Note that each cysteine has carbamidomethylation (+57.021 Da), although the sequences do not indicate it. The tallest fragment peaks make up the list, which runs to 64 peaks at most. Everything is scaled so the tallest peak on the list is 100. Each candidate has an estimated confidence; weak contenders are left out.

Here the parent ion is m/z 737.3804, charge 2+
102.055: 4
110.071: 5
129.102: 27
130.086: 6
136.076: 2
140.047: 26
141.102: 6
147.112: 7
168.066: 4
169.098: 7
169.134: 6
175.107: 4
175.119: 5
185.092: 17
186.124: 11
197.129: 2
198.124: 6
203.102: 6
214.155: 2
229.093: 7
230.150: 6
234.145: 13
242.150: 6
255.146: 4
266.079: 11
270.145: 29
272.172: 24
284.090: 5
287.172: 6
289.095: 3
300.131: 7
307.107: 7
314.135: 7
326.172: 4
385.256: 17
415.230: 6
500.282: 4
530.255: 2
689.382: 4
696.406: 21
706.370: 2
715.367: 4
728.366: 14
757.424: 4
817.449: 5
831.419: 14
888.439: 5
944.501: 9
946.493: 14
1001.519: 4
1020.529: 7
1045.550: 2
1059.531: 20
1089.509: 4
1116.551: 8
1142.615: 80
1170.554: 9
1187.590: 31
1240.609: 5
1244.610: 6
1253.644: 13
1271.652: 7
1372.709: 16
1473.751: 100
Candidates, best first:
1) TTEPVEQAIRDSK, probability 99%
Elemental formula: C61H104N18O24; Monoisotopic mass: 1472.7471 Da; Bonds covered: 9 of 12; Source protein: Uncharacterized protein (NEMVEDRAFT_v1g189485, A7SG65); Residues: 313-325; Species: Nematostella vectensis; Neutral mass: 1472.746 Da; Residues the ladder does not order: A8-D11
Ion assignments: 1473.751 is precursor, 1142.615 is y(10), 129.102 is y(1)-H2O, 185.092 is b(2)-H2O, 1372.709 is y(12), 728.366 is precursor-H2O^2, 946.493 is y(8), 1253.644 is y(11)-H2O, 234.145 is y(2), 1271.652 is y(11), 147.112 is y(1), 314.135 is b(3)-H2O, 130.086 is y(1)-NH3, 203.102 is b(2), 817.449 is y(7), 1240.609 is b(11), 689.382 is y(6), 175.107 is a(2), 102.055 is imm(E), 326.172 is internal EPV, 1045.550 is y(9)

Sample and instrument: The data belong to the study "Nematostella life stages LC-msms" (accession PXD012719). The biological source of the sample is Nematostella vectensis. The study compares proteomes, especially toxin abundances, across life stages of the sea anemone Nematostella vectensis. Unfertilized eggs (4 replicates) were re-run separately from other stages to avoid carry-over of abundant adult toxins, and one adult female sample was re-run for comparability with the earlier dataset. Protease used: trypsin. Measured on Q Exactive. Processing: isotope clusters collapsed and converted to charge 1; other peaks left as measured.